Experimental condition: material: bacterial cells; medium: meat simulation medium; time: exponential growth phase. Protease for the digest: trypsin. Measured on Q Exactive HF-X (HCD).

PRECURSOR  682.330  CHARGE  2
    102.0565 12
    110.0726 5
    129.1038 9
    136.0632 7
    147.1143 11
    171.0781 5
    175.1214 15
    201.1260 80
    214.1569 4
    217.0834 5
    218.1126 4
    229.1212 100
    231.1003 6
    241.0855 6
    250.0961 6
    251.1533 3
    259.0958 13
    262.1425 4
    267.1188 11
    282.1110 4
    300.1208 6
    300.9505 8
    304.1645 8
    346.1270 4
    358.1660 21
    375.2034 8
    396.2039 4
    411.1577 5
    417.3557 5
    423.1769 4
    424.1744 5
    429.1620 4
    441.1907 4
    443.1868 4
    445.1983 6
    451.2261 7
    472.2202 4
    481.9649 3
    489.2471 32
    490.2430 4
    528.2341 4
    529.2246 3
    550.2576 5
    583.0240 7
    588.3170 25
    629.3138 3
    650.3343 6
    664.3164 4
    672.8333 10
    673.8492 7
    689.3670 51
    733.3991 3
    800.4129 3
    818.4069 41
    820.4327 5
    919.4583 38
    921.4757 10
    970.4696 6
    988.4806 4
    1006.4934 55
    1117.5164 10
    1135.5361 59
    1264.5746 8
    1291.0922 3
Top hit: VEESTETVNAER, 0.99
Modified residues: none; Molecular formula: C54H90N16O25; Matched intensity: 75%; Measured neutral mass: 1362.645 Da; Order not fixed by the main ion series: none
Fragment ions: y1 = 175.1214 | y2 = 304.1645 | y3 = 375.2034 | y4 = 489.2471 | y5 = 588.3170 | y6 = 689.3670 | y7 = 818.4069 | y8 = 919.4583 | y9 = 1006.4934 | y10 = 1135.5361 | y11 = 1264.5746 | b2 = 229.1212 | b3 = 358.1660 | b4 = 445.1983 | y4-NH3 = 472.2202 | y8-H2O^2+ = 451.2261 | y9-H2O = 988.4806 | y10-H2O = 1117.5164 | b5-H2O = 528.2341 | a2 = 201.1260 | int ES = 217.0834 | int TE = 231.1003 | int EE-H2O = 241.0855 | int EE = 259.0958 | int EES = 346.1270 | immonium E = 102.0565